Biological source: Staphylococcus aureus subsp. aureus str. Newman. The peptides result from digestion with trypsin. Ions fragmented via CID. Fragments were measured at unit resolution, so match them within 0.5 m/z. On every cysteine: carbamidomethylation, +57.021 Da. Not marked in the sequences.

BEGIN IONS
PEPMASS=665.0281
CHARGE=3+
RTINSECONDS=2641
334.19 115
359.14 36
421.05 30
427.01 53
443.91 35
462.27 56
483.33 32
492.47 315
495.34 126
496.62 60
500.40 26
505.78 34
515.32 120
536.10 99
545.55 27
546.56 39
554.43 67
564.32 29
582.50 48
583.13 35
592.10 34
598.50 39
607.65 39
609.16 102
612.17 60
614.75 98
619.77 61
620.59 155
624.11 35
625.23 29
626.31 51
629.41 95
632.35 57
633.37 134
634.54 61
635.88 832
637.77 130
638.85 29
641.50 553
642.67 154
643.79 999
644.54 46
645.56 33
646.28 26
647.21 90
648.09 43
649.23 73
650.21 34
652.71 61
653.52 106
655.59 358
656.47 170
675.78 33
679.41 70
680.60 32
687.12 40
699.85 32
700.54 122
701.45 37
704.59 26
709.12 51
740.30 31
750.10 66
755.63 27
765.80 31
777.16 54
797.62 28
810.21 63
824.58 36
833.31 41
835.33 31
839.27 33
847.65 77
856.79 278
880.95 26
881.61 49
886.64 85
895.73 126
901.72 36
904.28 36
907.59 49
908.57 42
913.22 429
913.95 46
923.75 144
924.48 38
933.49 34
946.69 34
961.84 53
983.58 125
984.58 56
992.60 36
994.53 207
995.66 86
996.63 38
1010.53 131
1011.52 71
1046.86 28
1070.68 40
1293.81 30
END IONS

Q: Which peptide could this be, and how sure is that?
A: APIGRPSPM(+15.99)SPWGKPTLGK (prob. 0.99)

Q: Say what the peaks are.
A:
  492.47 y9++
  495.34 b5
  505.78 b10++
  515.32 y5
  536.10 y10++
  609.16 y17+++ or y11++
  641.50 y18+++
  647.21 b12++
  679.41 b7
  680.60 b7 isotope
  700.54 y7
  856.79 y16++
  886.64 y8 or b17-H2O++
  895.73 b17++
  913.22 y17++
  983.58 y9
  984.58 y9 isotope
  1010.53 b10
  1011.52 b10 isotope
  1070.68 y10

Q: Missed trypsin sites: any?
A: The peptide contains none.

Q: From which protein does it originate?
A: Large ribosomal subunit protein uL2 (rplB, A6QJ89), residues 239 to 257.